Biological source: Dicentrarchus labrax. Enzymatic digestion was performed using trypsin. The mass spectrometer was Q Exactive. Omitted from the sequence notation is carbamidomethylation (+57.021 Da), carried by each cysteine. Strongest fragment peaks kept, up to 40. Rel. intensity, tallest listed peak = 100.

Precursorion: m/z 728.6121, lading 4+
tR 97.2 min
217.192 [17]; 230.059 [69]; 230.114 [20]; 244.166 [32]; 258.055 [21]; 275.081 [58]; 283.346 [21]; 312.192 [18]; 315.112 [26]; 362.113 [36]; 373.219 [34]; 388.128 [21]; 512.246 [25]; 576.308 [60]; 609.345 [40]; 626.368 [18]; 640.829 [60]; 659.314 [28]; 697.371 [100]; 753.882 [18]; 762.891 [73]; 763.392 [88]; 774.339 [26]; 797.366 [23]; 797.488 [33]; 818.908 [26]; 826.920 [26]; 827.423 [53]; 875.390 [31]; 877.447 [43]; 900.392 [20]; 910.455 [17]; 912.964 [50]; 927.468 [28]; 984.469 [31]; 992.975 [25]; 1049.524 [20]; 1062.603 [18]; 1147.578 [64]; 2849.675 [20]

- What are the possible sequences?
  CNSAGKPVICATQMLESMVAHPRPTR [near certain]

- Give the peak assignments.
  * 230.114 = internal TQ
* 258.055 = b2-NH3
* 275.081 = b2
* 362.113 = b3
* 373.219 = y3
* 576.308 = y10 2+
* 609.345 = y5-NH3
* 626.368 = y5
* 640.829 = y11 2+
* 697.371 = y12 2+
* 753.882 = y13-H2O 2+
* 762.891 = y13 2+
* 763.392 = y13 2+ isotope
* 797.366 = b8-NH3
* 826.920 = y14 2+
* 877.447 = y15 2+
* 912.964 = y16 2+
* 927.468 = b9
* 984.469 = y17-NH3 2+
* 992.975 = y17 2+
* 1049.524 = y18 2+
* 1147.578 = y20 2+

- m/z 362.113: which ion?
  That peak, m/z 362.113, is b3: the first 3 residues (CNS), charge 1+.

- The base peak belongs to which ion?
  It is y12 2+ at m/z 697.371: the last 12 residues (LESMVAHPRPTR), charge 2+.